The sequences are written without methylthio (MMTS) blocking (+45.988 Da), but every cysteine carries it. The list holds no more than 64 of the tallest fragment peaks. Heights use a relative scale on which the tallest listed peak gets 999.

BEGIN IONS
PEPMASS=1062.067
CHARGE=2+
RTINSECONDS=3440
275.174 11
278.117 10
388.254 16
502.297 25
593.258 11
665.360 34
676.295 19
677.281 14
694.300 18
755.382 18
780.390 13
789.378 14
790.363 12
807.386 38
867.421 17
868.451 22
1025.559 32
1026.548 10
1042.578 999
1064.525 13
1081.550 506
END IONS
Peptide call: unassigned

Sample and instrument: Taxon: Saccharomyces cerevisiae. Conditions of this sample: material: whole cell lysate, affinity pulldown eluate; medium: YPD; time: mid-exponential phase. The digesting enzyme was trypsin. Spectra from Q Exactive.